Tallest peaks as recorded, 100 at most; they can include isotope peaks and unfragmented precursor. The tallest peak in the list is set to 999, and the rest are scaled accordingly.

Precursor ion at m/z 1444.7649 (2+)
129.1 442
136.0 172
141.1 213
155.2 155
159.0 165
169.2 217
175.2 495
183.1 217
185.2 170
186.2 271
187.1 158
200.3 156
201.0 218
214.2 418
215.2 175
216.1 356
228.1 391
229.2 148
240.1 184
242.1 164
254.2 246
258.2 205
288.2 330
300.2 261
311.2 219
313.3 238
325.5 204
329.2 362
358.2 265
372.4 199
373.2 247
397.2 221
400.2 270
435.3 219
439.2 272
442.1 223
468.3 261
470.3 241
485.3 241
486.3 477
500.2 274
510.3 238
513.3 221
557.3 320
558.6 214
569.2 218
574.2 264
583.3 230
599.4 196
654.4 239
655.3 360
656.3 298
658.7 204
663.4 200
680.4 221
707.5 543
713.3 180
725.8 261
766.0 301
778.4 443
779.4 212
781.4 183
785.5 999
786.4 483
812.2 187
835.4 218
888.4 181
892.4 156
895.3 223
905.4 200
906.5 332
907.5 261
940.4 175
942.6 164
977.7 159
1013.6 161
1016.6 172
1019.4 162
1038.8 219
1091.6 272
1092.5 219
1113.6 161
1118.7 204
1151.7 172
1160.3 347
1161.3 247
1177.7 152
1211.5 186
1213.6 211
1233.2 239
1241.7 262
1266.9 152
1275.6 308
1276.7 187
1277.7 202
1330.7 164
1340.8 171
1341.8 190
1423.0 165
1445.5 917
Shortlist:
  GGDLGGLHAGALASAADVDKVIDGAVAAVAAR: 90%
Modifications: none
Calculated mass: 2887.5152 Da
Matched intensity: 24%
Bonds covered: 11 of 31
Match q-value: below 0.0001
Protein match: Fatty acid synthase (MSMEI_4637, I7GCU8)
Location: 1932-1963
Peak assignments: 175.2 is y1; 228.1 is y2-H2O; 300.2 is y3-NH3; 400.2 is b5; 439.2 is b6-H2O; 470.3 is y5-NH3; 707.5 is b8; 778.4 is b9; 779.4 is b9 iso1; 785.5 is y9; 786.4 is y9 iso1; 835.4 is b10; 888.4 is b11-H2O; 906.5 is b11; 1013.6 is y11; 1019.4 is b12; 1160.3 is y25^2+; 1177.7 is b14

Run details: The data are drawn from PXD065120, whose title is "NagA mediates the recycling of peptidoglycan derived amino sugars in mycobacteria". organism=Mycolicibacterium smegmatis. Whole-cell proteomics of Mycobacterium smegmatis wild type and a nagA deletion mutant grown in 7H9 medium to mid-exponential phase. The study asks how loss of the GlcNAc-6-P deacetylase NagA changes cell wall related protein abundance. Protease for the digest: trypsin. Mass spectrometer: Orbitrap Fusion. Fragment tolerance: 0.5 m/z.